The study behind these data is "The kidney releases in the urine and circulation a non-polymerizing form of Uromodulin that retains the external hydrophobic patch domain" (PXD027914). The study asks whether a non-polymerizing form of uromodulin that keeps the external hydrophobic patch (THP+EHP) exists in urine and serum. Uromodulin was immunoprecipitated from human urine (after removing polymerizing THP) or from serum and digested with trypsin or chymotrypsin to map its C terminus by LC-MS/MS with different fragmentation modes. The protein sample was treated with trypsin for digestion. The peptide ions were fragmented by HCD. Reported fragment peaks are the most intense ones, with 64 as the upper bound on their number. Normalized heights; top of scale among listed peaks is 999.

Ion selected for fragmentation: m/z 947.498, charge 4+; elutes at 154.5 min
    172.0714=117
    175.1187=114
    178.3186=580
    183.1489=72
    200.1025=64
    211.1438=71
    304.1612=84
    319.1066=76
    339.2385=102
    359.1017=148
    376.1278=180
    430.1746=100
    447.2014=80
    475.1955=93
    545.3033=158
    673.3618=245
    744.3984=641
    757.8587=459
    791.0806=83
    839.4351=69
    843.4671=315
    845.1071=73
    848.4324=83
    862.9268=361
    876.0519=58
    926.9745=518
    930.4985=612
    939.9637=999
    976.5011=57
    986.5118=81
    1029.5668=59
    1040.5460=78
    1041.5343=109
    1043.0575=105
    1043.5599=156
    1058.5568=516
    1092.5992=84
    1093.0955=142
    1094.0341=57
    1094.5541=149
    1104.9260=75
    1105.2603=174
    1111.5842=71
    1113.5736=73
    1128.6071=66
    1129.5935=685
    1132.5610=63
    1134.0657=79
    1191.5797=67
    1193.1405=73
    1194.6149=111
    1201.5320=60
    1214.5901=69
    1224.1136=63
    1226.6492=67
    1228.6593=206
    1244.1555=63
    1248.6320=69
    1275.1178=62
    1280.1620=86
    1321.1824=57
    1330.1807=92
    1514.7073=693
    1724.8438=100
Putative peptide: [+43.0058]-QM[+15.9949]GVPVHINIEEIRKPELDGMLVAQSVAQQLER
Conf.: uncertain
Not ruled out: nothing close
Measured neutral mass: 3785.963 Da
Peaks accounted for: 175.1187: y1; 304.1612: y2; 545.3033: y4; 673.3618: y5; 744.3984: y6; 843.4671: y7; 930.4985: y8; 1058.5568: y9; 1129.5935: y10; 1228.6593: y11; 1104.9260: y29(3+); 172.0714: b1; 319.1066: b2; 376.1278: b3; 475.1955: b4; 1280.1620: b22(2+); 1040.5460: y9-H2O; 1041.5343: y9-NH3; 1111.5842: y10-H2O; 359.1017: b3-NH3; 1321.1824: b23-NH3(2+); 447.2014: a4; 200.1025: internal-AQ; 1105.2603: y29(3+) M+1